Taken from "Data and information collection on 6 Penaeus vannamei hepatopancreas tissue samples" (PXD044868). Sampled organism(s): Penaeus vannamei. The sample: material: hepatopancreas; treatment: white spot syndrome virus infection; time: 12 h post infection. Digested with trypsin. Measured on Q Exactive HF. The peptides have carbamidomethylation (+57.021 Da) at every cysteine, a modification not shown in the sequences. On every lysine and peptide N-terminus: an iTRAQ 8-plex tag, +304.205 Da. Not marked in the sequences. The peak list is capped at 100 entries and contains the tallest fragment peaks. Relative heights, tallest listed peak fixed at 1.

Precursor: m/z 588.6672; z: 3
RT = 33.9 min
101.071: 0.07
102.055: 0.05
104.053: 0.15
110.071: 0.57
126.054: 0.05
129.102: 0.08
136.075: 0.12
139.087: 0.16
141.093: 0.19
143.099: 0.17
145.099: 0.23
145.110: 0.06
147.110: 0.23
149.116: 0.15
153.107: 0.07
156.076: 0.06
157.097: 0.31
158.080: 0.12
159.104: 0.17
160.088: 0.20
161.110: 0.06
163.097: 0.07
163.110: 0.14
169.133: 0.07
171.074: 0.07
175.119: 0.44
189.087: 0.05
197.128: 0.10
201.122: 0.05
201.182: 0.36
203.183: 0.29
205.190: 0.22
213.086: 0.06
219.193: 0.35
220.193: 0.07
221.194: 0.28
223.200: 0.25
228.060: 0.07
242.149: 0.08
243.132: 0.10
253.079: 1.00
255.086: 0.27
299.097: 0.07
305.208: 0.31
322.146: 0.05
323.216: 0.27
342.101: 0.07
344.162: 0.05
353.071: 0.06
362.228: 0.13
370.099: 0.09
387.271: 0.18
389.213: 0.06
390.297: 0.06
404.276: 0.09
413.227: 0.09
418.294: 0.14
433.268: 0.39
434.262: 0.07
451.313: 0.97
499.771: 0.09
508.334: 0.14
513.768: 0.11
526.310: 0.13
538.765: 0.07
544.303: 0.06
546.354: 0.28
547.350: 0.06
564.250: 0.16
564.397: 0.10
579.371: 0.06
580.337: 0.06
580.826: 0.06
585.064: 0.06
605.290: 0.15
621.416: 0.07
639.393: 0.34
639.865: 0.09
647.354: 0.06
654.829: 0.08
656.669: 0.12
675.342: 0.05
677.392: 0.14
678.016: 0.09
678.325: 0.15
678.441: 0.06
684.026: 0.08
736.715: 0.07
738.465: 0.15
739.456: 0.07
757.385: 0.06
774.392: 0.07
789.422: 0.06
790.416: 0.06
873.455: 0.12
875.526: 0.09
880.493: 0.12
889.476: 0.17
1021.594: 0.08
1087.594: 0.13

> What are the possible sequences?
- QIMPDHVLLHTR (confidence 99%)

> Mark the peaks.
101.071 -> imm Q, 104.053 -> imm M, 110.071 -> imm H, 175.119 -> y1, 413.227 -> y3, 433.268 -> b1, 513.768 -> b6(2+), 526.310 -> y4, 544.303 -> y9(2+), 546.354 -> b2, 639.393 -> y5, 677.392 -> b3, 738.465 -> y6, 875.526 -> y7, 889.476 -> b5, 1087.594 -> y9

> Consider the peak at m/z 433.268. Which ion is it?
The peak at m/z 433.268 comes from b1, that is, the first residue (Q), charge 1+.